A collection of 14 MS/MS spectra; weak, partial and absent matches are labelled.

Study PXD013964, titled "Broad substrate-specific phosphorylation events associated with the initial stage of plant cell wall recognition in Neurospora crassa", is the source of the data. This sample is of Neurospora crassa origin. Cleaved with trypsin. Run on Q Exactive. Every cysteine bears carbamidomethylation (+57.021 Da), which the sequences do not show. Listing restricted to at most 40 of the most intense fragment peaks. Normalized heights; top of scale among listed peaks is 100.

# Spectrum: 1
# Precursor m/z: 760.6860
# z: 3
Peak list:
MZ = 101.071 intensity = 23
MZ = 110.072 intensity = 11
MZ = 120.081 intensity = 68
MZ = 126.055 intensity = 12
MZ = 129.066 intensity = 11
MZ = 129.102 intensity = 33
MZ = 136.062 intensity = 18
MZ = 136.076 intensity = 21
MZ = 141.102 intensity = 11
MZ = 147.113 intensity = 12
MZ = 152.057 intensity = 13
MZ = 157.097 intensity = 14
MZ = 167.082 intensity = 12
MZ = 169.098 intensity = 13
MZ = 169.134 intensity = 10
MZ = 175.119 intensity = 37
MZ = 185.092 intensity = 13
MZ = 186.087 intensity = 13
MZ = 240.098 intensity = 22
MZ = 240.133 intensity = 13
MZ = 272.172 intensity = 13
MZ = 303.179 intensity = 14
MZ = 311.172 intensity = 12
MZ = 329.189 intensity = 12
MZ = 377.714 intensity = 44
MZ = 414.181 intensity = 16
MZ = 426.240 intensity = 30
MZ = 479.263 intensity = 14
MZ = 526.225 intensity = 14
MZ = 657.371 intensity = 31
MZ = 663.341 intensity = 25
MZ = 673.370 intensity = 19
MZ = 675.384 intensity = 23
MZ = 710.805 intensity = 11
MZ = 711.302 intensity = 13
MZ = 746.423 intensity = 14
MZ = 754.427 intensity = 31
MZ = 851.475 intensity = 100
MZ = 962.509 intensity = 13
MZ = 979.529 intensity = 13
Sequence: SSTGQT[Phospho]PMGQFVQPPPSAGGLR, very low; alternatively S[Phospho]STGQTPMGQFVQPPPSAGGLR, very low; alternatively SS[Phospho]TGQTPMGQFVQPPPSAGGLR, very low
The peaks do not settle the modification site.
Ion assignments for the first candidate: 175.119 -> y1, 657.371 -> y7, 329.189 -> y7^2, 754.427 -> y8, 377.714 -> y8^2, 851.475 -> y9, 426.240 -> y9^2, 979.529 -> y10, 962.509 -> y10-NH3, 129.066 -> internal-AG, 157.097 -> internal-PS-CO, 167.082 -> internal-PS-H2O, 185.092 -> internal-PS, 186.087 -> internal-GQ, 414.181 -> internal-PMGQ, 101.071 -> imm Q, 120.081 -> imm F

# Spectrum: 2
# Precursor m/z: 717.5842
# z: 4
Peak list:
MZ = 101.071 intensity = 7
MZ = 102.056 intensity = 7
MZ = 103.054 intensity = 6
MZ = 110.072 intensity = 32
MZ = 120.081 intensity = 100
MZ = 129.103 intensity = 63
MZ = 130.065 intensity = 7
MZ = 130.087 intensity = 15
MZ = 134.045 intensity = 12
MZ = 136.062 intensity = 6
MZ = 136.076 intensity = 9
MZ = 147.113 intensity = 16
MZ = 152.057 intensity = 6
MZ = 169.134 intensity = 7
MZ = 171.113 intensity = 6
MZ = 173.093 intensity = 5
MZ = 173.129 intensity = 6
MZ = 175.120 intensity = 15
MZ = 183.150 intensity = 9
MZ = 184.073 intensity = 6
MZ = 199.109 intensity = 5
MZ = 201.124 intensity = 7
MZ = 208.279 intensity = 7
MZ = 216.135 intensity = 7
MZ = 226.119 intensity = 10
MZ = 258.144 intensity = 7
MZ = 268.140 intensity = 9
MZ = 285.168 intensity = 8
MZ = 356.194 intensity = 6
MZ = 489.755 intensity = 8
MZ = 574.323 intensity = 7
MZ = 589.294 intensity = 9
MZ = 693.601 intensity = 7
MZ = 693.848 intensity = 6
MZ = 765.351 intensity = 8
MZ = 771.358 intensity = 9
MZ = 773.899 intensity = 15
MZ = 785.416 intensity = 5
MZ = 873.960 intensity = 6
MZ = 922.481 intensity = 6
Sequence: QRPQS[Phospho]SVDDFNYRPLDGTHDALQK, very low; alternatively QRPQSS[Phospho]VDDFNYRPLDGTHDALQK, very low; alternatively QRPQSSVDDFNY[Phospho]RPLDGTHDALQK, very low
The peaks do not settle the modification site.
Ion assignments for the first candidate: 147.113 -> y1, 574.323 -> y5, 356.194 -> y6^2, 285.168 -> b2, 765.351 -> b19^3, 129.103 -> y1-H2O, 130.087 -> y1-NH3, 258.144 -> y2-NH3, 589.294 -> y11-NH3^2, 268.140 -> b2-NH3, 101.071 -> a1, 226.119 -> internal-PQ, 110.072 -> imm H, 120.081 -> imm F, 136.076 -> imm Y

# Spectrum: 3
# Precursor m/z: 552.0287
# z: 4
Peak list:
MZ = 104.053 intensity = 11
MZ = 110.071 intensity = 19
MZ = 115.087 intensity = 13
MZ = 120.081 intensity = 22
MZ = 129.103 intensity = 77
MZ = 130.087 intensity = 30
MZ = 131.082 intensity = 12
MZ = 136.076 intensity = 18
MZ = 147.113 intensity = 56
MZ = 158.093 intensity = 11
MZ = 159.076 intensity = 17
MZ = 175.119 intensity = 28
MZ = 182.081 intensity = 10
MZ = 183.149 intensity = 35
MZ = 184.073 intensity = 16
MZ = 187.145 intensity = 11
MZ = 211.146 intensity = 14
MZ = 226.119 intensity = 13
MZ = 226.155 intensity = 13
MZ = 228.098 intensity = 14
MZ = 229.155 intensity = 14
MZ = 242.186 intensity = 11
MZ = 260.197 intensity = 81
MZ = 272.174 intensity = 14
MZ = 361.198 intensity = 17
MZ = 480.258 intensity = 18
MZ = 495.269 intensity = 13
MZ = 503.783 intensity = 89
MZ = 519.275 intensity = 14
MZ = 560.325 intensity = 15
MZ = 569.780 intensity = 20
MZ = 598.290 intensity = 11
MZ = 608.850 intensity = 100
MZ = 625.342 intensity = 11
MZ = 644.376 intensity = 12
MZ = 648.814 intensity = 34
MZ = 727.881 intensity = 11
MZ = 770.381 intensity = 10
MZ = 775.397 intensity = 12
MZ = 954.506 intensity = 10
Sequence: AASHLSS[Phospho]PSAPLPQRPQQPR, low; alternatively AASHLSSPS[Phospho]APLPQRPQQPR, very low; alternatively AASHLS[Phospho]SPSAPLPQRPQQPR, very low
The peaks do not settle the modification site.
Source protein: Bromodomain protein-3 (bdp-3, V5IPQ4); Species: Neurospora crassa
Ion assignments for the first candidate: 175.119 -> y1, 272.174 -> y2, 625.342 -> y5, 503.783 -> y8^2, 560.325 -> y9^2, 608.850 -> y10^2, 644.376 -> y11^2, 480.258 -> b5, 648.814 -> b13^2, 158.093 -> y1-NH3, 495.269 -> y8-NH3^2, 115.087 -> a2, 110.071 -> imm H

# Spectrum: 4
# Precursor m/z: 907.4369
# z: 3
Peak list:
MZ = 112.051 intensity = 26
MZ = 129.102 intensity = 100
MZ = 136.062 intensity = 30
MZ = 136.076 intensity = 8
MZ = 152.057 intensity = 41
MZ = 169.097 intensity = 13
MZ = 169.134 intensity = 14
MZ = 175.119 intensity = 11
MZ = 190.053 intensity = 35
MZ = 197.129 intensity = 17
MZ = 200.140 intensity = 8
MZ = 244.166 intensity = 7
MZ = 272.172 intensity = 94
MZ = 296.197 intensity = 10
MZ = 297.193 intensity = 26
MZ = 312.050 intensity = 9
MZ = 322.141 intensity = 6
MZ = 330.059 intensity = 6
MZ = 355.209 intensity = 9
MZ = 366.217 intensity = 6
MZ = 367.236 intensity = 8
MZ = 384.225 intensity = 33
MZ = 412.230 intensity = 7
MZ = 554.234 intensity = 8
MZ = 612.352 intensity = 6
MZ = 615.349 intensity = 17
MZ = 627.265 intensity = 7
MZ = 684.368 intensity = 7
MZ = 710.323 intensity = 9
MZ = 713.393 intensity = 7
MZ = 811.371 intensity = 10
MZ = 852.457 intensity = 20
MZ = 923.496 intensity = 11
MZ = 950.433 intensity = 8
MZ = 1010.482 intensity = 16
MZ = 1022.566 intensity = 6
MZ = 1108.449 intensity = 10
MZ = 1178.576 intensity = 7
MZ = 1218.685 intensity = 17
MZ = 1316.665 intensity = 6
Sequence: KTAT[Phospho]PAEEAEPAKPVVAPAS[Phospho]PENKK, medium; alternatively KT[Phospho]ATPAEEAEPAKPVVAPAS[Phospho]PENKK, very low
The peaks do not settle the modification site.
Source protein: HMG box domain-containing protein (NCU03126, Q7SFW9); Species: Neurospora crassa
Ion assignments for the first candidate: 615.349 -> y5, 950.433 -> y8, 1316.665 -> y12, 1108.449 -> b10, 129.102 -> y1-H2O, 684.368 -> y6-H3PO4, 852.457 -> y8-H3PO4, 923.496 -> y9-H3PO4, 1022.566 -> y10-H3PO4, 1218.685 -> y12-H3PO4, 384.225 -> b4-H3PO4, 1010.482 -> b10-H3PO4, 1178.576 -> b12-H3PO4, 296.197 -> internal-PVV, 297.193 -> internal-PAK, 367.236 -> internal-PVVA, 627.265 -> internal-PAEEAE

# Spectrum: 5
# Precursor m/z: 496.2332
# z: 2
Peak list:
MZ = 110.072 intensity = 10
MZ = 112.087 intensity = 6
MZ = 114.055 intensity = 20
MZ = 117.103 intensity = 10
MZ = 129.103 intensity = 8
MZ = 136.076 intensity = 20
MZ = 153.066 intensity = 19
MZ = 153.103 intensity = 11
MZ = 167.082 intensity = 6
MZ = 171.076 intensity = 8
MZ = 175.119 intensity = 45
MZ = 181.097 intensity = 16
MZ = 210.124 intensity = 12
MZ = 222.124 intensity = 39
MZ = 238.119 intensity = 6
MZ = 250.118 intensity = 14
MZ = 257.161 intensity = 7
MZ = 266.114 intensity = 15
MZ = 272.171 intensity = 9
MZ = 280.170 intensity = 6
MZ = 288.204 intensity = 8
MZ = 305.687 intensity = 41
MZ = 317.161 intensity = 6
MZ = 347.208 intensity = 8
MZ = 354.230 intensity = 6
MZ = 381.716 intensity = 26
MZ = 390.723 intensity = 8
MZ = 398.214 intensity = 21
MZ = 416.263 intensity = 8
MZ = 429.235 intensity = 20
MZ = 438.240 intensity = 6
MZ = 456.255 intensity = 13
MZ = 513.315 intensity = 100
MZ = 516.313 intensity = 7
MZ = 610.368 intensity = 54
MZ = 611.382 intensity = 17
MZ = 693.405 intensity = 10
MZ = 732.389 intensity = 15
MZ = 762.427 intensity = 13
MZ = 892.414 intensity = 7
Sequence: [Acetyl]-AST[Phospho]PPQIR, high
Modifications: acetylation on the N-terminus and phosphorylation on T3; Theoretical neutral mass: 990.4536 Da; Precursor mass error: -1.7 ppm; Explained intensity: 46%; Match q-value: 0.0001; Source protein: Uncharacterized protein (NCU03106, Q7SFY8); Species: Neurospora crassa
Ion assignments: 175.119 -> y1, 288.204 -> y2, 416.263 -> y3, 513.315 -> y4, 257.161 -> y4^2, 610.368 -> y5, 305.687 -> y5^2, 114.055 -> b1, 693.405 -> y6-H3PO4, 347.208 -> y6-H3PO4^2, 390.723 -> y7-H3PO4^2, 112.087 -> imm R-NH3

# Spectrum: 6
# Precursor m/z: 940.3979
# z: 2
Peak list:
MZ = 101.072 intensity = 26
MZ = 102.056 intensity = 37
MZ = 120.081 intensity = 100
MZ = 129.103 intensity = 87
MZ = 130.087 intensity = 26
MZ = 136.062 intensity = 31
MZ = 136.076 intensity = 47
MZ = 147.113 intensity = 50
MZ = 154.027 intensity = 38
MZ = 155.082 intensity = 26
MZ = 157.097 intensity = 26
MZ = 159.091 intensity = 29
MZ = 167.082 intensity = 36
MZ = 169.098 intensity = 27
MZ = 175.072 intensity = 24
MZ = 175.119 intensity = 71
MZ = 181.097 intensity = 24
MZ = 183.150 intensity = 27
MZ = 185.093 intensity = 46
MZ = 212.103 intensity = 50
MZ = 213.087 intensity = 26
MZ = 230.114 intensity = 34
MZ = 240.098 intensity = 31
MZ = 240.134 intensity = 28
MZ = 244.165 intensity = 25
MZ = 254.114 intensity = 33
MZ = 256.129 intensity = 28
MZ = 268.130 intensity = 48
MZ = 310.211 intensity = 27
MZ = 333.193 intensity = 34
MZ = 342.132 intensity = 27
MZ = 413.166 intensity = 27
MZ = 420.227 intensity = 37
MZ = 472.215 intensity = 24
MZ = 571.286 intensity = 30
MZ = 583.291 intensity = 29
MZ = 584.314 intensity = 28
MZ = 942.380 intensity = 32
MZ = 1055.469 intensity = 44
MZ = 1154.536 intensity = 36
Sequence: SST[Phospho]PSSVVIEDDYSWK, low; alternatively SSTPS[Phospho]SVVIEDDYSWK, very low
The peaks do not settle the modification site.
Ion assignments for the first candidate: 147.113 -> y1, 333.193 -> y2, 420.227 -> y3, 583.291 -> y4, 942.380 -> y7, 1055.469 -> y8, 1154.536 -> y9, 175.072 -> b2, 129.103 -> y1-H2O, 130.087 -> y1-NH3, 102.056 -> imm E, 136.076 -> imm Y, 159.091 -> imm W

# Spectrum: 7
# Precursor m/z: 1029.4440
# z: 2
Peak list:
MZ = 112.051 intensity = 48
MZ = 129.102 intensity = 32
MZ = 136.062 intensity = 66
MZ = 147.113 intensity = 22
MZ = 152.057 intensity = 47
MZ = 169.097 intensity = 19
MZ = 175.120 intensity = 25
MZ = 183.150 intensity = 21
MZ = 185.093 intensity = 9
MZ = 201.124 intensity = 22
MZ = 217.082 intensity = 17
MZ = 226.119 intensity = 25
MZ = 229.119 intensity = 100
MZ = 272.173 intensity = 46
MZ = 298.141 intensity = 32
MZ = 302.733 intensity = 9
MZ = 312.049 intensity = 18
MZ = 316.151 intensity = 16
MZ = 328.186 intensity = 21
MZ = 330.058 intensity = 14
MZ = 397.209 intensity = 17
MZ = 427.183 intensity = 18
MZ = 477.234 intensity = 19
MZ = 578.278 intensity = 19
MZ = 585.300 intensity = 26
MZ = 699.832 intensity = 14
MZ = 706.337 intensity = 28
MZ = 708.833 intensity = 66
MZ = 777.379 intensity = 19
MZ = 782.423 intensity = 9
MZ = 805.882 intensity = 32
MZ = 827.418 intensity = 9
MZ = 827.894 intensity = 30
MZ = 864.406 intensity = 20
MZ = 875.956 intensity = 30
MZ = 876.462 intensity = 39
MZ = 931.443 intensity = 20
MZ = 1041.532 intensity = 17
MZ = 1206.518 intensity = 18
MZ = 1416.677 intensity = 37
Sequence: VEVSEPLS[Phospho]GSESAGATSGGEK, low; alternatively VEVSEPLSGS[Phospho]ESAGATSGGEK, low
The peaks do not settle the modification site.
Source protein: Signal sequence receptor alpha chain (NCU01146, Q1K756); Species: Neurospora crassa
Ion assignments for the first candidate: 147.113 -> y1, 477.234 -> y5, 578.278 -> y6, 706.337 -> y8, 777.379 -> y9, 864.406 -> y10, 229.119 -> b2, 328.186 -> b3, 129.102 -> y1-H2O, 316.151 -> y3-NH3, 1206.518 -> y14-H3PO4, 708.833 -> y16-H3PO4^2, 397.209 -> b4-H2O, 201.124 -> a2

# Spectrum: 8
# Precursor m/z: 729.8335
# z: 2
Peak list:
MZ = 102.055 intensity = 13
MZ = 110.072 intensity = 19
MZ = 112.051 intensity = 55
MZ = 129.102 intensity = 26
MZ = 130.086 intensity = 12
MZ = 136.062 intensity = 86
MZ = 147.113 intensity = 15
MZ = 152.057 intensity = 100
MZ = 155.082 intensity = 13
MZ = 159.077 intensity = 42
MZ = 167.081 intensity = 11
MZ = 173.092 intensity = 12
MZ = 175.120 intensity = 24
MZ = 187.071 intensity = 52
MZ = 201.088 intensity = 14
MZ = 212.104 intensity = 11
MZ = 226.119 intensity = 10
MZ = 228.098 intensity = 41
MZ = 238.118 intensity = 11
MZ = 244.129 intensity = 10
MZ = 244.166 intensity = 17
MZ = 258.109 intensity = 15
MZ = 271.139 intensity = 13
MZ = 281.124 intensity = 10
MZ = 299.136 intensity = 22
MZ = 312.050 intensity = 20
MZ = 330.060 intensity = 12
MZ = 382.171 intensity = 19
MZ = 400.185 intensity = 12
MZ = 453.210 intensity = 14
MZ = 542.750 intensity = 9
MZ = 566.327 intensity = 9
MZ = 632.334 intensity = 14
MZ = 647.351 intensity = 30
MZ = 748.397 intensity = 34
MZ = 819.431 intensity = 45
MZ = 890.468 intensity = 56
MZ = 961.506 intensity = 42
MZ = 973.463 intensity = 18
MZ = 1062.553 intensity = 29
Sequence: SGT[Phospho]ATAAATGGSLGTR, low; alternatively S[Phospho]GTATAAATGGSLGTR, low
The peaks do not settle the modification site.
Source protein: Uncharacterized protein (NCU02120, Q7SCY4); Species: Neurospora crassa
Ion assignments for the first candidate: 175.120 -> y1, 647.351 -> y7, 748.397 -> y8, 819.431 -> y9, 890.468 -> y10, 961.506 -> y11, 1062.553 -> y12, 228.098 -> b3-H3PO4, 299.136 -> b4-H3PO4, 400.185 -> b5-H3PO4, 226.119 -> internal-ATA-H2O, 244.129 -> internal-ATA

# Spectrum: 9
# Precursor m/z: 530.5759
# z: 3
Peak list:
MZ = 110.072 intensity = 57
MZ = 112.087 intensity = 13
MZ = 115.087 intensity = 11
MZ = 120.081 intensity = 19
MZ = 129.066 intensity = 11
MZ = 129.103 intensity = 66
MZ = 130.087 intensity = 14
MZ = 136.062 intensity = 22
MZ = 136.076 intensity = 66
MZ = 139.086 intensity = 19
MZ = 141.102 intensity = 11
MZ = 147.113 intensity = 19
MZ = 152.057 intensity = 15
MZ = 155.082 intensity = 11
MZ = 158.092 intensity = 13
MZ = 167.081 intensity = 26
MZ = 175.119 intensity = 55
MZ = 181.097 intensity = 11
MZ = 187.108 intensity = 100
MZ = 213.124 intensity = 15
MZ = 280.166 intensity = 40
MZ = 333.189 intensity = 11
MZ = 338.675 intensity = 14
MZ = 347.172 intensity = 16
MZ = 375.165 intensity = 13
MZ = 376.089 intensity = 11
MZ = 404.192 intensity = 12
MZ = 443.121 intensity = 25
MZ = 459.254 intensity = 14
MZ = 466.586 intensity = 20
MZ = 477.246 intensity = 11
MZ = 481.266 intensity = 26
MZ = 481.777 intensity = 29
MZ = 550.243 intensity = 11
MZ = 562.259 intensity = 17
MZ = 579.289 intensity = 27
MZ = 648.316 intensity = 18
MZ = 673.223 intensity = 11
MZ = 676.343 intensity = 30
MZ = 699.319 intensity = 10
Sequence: S[Phospho]PILSAGGQHGGDSAR, fairly high
Modifications: phosphorylation on S1; Theoretical neutral mass: 1588.6995 Da; Precursor mass error: +4.0 ppm; Explained intensity: 27%; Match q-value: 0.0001; Source protein: C6 transcription factor Prf (NCU02752, V5IQW3); Species: Neurospora crassa
Ion assignments: 175.119 -> y1, 333.189 -> y3, 562.259 -> y6, 699.319 -> y7, 550.243 -> y12^2, 158.092 -> y1-NH3, 167.081 -> b2-H3PO4, 280.166 -> b3-H3PO4, 110.072 -> imm H, 112.087 -> imm R-NH3

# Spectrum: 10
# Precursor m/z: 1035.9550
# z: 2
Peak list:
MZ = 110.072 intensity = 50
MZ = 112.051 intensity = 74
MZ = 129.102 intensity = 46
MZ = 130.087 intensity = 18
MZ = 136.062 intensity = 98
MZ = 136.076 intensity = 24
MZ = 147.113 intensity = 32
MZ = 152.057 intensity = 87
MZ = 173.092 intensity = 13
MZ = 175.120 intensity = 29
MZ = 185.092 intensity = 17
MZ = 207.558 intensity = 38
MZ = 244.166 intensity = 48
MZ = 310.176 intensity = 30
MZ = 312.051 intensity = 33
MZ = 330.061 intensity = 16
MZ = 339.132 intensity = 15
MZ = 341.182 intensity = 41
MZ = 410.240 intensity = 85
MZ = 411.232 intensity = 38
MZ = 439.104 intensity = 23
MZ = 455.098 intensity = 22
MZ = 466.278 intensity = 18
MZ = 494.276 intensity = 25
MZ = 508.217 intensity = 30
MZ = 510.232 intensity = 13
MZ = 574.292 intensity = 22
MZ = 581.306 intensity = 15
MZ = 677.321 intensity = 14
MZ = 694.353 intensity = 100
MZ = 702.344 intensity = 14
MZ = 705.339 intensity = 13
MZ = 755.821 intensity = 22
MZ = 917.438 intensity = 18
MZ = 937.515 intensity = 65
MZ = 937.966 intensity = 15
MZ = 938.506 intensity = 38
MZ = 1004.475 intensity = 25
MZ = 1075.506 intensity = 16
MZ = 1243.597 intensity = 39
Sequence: ATTNGTTT[Phospho]PAASTNGAYTYK, very low; alternatively ATTNGT[Phospho]TTPAASTNGAYTYK, very low; alternatively ATTNGTT[Phospho]TPAASTNGAYTYK, very low; alternatively ATT[Phospho]NGTTTPAASTNGAYTYK, very low
The peaks do not settle the modification site.
Source protein: ATP-dependent RNA helicase dbp-3 (dbp-3, Q7S5R1); Species: Neurospora crassa
Ion assignments for the first candidate: 147.113 -> y1, 310.176 -> y2, 574.292 -> y4, 702.344 -> y6, 917.438 -> y8, 1004.475 -> y9, 1075.506 -> y10, 1243.597 -> y12, 173.092 -> b2, 129.102 -> y1-H2O, 130.087 -> y1-NH3, 136.076 -> imm Y

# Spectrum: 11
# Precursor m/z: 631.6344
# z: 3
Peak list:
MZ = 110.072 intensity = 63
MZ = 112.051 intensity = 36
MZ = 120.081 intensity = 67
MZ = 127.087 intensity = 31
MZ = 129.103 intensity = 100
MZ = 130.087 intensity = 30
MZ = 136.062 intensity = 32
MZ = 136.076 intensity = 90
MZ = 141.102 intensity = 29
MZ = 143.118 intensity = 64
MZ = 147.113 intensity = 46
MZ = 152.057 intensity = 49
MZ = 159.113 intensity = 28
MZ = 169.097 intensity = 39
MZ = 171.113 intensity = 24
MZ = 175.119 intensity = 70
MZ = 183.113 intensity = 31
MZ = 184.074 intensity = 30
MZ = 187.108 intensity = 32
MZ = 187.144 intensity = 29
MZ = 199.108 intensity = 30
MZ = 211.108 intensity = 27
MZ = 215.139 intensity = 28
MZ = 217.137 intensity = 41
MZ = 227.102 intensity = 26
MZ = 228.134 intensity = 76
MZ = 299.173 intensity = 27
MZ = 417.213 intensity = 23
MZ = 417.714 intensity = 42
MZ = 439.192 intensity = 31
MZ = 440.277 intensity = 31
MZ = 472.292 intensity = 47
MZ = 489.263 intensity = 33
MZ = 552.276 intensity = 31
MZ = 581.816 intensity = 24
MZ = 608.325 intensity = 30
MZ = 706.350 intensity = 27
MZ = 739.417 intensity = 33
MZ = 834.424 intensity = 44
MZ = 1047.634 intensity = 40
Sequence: SVHDLPGPSS[Phospho]PPGLTHSK, medium; alternatively SVHDLPGPS[Phospho]SPPGLTHSK, very low; alternatively SVHDLPGPSSPPGLT[Phospho]HSK, very low
The peaks do not settle the modification site.
Source protein: Rab-GAP TBC domain-containing protein (NCU02211, Q7S461); Species: Neurospora crassa
Ion assignments for the first candidate: 147.113 -> y1, 739.417 -> y7, 187.108 -> b2, 439.192 -> b4, 552.276 -> b5, 706.350 -> b7, 129.103 -> y1-H2O, 130.087 -> y1-NH3, 169.097 -> b2-H2O, 159.113 -> a2, 110.072 -> imm H

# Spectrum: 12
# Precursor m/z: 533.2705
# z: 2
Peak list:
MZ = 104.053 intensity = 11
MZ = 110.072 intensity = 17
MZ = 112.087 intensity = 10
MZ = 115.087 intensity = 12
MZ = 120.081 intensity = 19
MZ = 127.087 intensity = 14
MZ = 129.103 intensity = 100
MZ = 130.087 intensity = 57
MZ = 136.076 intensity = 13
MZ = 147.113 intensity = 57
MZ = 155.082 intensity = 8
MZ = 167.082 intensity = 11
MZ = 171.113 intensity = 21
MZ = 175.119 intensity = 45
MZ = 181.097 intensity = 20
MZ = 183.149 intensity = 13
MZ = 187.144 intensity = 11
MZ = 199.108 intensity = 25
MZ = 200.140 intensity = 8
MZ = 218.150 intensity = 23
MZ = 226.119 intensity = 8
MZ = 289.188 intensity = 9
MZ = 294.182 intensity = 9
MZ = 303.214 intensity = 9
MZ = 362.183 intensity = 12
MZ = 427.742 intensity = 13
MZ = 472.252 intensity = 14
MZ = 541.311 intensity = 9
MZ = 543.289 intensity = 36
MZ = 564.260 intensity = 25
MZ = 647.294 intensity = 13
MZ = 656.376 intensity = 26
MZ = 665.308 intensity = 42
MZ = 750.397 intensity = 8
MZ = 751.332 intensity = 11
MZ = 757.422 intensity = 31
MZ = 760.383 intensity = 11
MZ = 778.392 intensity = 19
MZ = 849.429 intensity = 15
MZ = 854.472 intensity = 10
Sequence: TPKPT[Phospho]TAAAK, low; alternatively T[Phospho]PKPTTAAAK, very low; alternatively TPKPTT[Phospho]AAAK, very low
The peaks do not settle the modification site.
Source protein: Uncharacterized protein (NCU08154, Q7S494); Species: Neurospora crassa
Ion assignments for the first candidate: 147.113 -> y1, 218.150 -> y2, 289.188 -> y3, 199.108 -> b2, 129.103 -> y1-H2O, 130.087 -> y1-NH3, 200.140 -> y2-H2O, 849.429 -> y8-H2O, 181.097 -> b2-H2O, 171.113 -> a2

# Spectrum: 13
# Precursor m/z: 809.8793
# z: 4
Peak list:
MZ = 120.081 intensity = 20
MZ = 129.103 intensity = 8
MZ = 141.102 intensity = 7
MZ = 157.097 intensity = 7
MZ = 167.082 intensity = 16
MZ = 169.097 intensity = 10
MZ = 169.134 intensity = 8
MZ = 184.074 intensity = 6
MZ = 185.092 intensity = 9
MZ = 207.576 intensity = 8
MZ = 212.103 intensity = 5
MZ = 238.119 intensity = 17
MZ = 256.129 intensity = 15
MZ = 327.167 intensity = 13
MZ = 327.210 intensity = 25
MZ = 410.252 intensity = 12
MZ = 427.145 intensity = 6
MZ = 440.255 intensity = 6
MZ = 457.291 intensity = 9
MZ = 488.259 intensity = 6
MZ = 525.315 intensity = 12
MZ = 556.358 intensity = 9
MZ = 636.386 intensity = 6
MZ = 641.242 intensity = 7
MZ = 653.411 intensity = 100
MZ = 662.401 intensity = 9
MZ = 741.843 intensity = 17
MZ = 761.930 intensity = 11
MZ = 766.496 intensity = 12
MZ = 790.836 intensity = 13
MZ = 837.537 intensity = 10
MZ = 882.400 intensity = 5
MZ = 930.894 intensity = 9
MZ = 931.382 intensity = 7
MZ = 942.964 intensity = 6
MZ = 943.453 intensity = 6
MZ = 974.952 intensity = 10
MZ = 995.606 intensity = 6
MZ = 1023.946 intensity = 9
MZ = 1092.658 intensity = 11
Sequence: NS[Phospho]M[Oxidation]RPATES[Phospho]REGSVPNSPAPSAALPVGRPK, very low; alternatively NS[Phospho]M[Oxidation]RPATESREGS[Phospho]VPNSPAPSAALPVGRPK, very low; alternatively NS[Phospho]M[Oxidation]RPAT[Phospho]ESREGSVPNSPAPSAALPVGRPK, very low; alternatively NS[Phospho]M[Oxidation]RPATESREGSVPNS[Phospho]PAPSAALPVGRPK, very low
The peaks do not settle the modification site.
Ion assignments for the first candidate: 457.291 -> y4, 556.358 -> y5, 653.411 -> y6, 327.210 -> y6^2, 766.496 -> y7, 837.537 -> y8, 995.606 -> y10, 1092.658 -> y11, 129.103 -> y1-H2O, 636.386 -> y6-NH3, 184.074 -> b2-H3PO4, 790.836 -> b14-H3PO4^2, 1023.946 -> b19-H3PO4^2, 141.102 -> internal-PA-CO, 157.097 -> internal-VG, 167.082 -> internal-SP-H2O, 169.097 -> internal-PA, 185.092 -> internal-SP, 212.103 -> internal-PN, 238.119 -> internal-SPA-H2O, 256.129 -> internal-SPA, 327.167 -> internal-APSA, 410.252 -> internal-PVGR, 440.255 -> internal-PSAAL

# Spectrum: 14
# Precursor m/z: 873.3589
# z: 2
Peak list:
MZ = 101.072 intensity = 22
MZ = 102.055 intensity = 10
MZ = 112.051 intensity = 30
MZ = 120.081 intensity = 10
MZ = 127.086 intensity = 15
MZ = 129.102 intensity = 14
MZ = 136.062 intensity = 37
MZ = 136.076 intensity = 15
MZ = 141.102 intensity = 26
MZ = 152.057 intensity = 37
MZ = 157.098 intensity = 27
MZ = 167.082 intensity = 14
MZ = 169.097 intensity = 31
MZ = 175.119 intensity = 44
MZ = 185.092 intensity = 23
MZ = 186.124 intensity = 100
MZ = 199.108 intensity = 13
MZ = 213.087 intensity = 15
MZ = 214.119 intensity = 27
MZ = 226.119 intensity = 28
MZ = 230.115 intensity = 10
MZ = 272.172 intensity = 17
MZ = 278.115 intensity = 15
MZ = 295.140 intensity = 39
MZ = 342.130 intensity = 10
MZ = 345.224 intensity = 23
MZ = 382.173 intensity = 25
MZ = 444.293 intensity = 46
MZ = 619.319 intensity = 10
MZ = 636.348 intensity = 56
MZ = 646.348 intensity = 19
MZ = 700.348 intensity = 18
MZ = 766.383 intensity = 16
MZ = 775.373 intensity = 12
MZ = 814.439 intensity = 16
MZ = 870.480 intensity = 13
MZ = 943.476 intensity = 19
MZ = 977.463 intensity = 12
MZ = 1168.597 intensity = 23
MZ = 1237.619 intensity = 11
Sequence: SPQS[Phospho]PQES[Phospho]VSDVGLR, medium; alternatively S[Phospho]PQSPQES[Phospho]VSDVGLR, very low
The peaks do not settle the modification site.
Source protein: BAG domain-containing protein (NCU01220, Q1K829); Species: Neurospora crassa
Ion assignments for the first candidate: 175.119 -> y1, 345.224 -> y3, 444.293 -> y4, 646.348 -> y6, 185.092 -> b2, 814.439 -> y8-H3PO4, 943.476 -> y9-H3PO4, 1168.597 -> y11-H3PO4, 167.082 -> b2-H2O, 295.140 -> b3-H2O, 382.173 -> b4-H3PO4, 157.098 -> a2, 101.072 -> imm Q, 102.055 -> imm E